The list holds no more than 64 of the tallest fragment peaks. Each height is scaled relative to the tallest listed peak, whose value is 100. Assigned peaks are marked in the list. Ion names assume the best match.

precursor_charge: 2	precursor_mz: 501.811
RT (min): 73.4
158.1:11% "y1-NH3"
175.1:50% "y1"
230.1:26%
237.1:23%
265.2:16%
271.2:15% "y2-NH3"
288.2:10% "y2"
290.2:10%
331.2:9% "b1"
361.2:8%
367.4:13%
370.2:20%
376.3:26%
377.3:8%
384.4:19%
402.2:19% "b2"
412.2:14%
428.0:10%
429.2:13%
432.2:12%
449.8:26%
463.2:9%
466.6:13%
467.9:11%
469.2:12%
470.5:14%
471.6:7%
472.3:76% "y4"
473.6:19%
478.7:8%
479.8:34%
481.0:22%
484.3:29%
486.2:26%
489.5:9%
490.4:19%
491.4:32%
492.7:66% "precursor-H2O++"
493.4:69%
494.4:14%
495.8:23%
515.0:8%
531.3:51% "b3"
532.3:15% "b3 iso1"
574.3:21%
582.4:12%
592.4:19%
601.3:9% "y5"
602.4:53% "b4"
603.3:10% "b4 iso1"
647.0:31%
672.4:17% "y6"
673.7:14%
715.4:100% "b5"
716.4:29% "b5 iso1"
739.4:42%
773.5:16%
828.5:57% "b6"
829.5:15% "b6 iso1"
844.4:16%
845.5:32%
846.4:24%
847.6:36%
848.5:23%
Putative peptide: (tmt)-TAEAIIR
How sure: 70%
Other contenders: (tmt)-TAEALLR 25%
Precursor neutral mass: 1001.607 Da

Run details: The sample was sourced from Homo sapiens. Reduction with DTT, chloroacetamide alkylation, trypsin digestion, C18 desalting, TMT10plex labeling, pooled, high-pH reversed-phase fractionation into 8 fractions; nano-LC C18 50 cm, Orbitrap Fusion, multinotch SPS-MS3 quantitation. Proteins were cut into peptides with trypsin. MS2 spectra: CID, acquired on Orbitrap Fusion. Fragment tolerance: 0.5 m/z.